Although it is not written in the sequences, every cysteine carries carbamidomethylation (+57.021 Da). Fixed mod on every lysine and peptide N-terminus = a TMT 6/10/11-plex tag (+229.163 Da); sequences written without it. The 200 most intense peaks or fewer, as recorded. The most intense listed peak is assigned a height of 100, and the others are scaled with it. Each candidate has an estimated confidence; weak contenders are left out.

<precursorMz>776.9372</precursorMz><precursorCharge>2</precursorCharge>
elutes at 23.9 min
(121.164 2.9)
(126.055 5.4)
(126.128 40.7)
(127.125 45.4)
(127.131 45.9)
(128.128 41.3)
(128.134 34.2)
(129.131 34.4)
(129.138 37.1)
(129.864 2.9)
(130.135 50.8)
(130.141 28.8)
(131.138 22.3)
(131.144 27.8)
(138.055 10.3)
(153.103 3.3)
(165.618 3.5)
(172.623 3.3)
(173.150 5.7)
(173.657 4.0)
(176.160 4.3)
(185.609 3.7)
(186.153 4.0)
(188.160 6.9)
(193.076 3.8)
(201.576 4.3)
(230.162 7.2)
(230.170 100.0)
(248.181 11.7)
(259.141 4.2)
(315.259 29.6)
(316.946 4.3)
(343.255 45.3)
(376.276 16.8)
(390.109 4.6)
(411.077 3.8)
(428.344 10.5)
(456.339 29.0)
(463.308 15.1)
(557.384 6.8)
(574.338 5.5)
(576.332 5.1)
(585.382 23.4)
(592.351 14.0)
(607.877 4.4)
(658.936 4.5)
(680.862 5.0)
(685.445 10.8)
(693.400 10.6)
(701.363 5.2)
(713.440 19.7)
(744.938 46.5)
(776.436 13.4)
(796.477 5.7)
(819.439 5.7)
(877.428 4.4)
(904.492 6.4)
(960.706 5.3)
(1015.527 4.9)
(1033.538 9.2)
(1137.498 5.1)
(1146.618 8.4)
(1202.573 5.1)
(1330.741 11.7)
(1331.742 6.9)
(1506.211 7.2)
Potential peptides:
- LIEQM[Oxidation]TESK (99%)
Elemental formula: C61[13C]8H119N13[15N]2O22S
Calculated monoisotopic mass: 1551.8584 Da
Precursor error: +0.9 ppm
Intensity explained: 82%
Bond coverage: 8 of 8
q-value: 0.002
Precursor neutral mass: 1551.860 Da
Residues the ladder does not order: none
Fragment ions: 126.128 tag reporter, 127.125 tag reporter, 127.131 tag reporter, 128.128 tag reporter, 128.134 tag reporter, 129.131 tag reporter, 129.138 tag reporter, 130.135 tag reporter, 130.141 tag reporter, 131.138 tag reporter, 131.144 tag reporter, 230.170 whole tag, 315.259 a1, 343.255 b1, 376.276 y1, 428.344 a2, 456.339 b2, 463.308 y2, 557.384 a3, 574.338 y3-H2O, 585.382 b3, 592.351 y3, 685.445 a4, 693.400 y4, 713.440 b4, 744.938 p-CH4SO++, 776.436 y5-CH4SO, 796.477 b5-CH4SO, 904.492 y6-CH4SO, 1033.538 y7-CH4SO, 1146.618 y8-CH4SO

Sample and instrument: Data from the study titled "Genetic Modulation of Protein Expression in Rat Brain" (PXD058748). Sample source (organism): Rattus norvegicus. Experimental condition: material: whole brain. Peptides were produced with trypsin as the protease. Fragmentation was carried out by HCD, with Orbitrap Fusion as the instrument.